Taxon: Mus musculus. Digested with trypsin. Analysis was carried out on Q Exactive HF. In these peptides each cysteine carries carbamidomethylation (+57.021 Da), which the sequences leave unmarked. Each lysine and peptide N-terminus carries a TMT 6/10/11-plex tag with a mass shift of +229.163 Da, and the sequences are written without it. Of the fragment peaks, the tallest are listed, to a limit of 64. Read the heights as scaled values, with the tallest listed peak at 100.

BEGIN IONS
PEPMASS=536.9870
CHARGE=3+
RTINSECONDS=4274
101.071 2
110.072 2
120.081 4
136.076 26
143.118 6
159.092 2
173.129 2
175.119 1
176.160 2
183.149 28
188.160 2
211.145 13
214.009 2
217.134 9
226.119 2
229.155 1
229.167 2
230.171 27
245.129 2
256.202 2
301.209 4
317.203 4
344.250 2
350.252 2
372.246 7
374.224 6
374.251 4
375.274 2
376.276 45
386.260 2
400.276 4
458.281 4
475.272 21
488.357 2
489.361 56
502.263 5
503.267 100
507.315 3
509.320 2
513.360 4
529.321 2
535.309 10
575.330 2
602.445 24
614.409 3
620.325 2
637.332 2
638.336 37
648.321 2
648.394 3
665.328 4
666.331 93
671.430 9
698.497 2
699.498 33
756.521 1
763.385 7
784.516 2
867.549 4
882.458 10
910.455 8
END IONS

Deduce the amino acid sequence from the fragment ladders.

The neutral mass of the precursor (m/z 536.9870, 3+) is 1607.939 Da.

The y ions, taken from the C-terminus, build up from water plus a proton (19.018):
y1 376.276: +357.258 = K(+229.16)
y2 489.361: +113.085 = L/I
y3 602.445: +113.084 = L/I
y4 699.498: +97.053 = P
Interval from the last y ion to the full peptide (MH+): 909.45 = an unassigned stretch

b series | from N-terminus | start H+ (1.007):
b1 317.203: +316.196 = S with the terminal +229.16
b2 374.224: +57.021 = G
b3 503.267: +129.043 = E
b4 666.331: +163.064 = Y
b5 763.385: +97.054 = P
b6 910.455: +147.070 = F

Matched to SGEYPFPLIK, 1607.933 Da calc. The steps do not tell L from I, so the letters chosen there are not shown by the ladders.

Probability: 99%
What each peak is:
- 120.081: imm(F)
- 136.076: imm(Y)
- 183.149: int(PL-CO)
- 211.145: int(PL)
- 217.134: int(PF-CO)
- 230.171: whole tag
- 245.129: int(PF)
- 317.203: b1
- 350.252: y4 2+
- 374.224: b2
- 376.276: y1
- 475.272: a3
- 489.361: y2
- 503.267: b3
- 602.445: y3
- 638.336: a4
- 648.321: b4-H2O
- 666.331: b4
- 699.498: y4
- 763.385: b5
- 882.458: a6
- 910.455: b6